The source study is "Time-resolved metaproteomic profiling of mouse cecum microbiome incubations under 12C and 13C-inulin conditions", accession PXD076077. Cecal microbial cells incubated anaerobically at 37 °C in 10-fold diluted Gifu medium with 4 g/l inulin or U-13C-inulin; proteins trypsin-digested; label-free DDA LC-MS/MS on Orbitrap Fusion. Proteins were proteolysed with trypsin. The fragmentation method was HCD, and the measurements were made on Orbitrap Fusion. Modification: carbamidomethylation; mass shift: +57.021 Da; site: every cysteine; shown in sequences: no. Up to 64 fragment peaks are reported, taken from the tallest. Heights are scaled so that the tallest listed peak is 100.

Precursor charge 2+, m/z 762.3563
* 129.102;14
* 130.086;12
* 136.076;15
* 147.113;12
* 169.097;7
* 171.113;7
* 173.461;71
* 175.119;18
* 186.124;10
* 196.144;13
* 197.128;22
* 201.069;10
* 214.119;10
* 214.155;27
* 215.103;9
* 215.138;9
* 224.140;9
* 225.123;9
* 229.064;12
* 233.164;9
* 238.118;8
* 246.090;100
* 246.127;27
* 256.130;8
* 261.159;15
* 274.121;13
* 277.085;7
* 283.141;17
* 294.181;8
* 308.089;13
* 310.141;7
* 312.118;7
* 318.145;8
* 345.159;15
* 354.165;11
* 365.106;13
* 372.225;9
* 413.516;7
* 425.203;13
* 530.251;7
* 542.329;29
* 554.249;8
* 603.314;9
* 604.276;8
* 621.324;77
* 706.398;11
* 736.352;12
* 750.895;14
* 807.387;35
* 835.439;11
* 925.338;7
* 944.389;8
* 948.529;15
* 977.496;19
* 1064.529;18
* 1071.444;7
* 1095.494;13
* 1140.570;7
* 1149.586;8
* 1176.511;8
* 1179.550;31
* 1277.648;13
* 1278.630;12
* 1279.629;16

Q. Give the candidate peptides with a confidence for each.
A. MNVDSGIADPTEFK
Conf.: 99%

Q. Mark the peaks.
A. 129.102 -> y1-H2O, 130.086 -> y1-NH3, 147.113 -> y1, 229.064 -> b2-NH3, 246.090 -> b2, 294.181 -> y2, 345.159 -> b3, 603.314 -> y5-H2O, 621.324 -> y5, 736.352 -> y6, 807.387 -> y7, 977.496 -> y9, 1064.529 -> y10, 1179.550 -> y11, 1278.630 -> y12, 1279.629 -> y12 13C

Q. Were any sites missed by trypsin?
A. None.

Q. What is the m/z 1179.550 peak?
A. The ion observed at m/z 1179.550 is y11. It represents the last 11 residues (DSGIADPTEFK), charge 1+.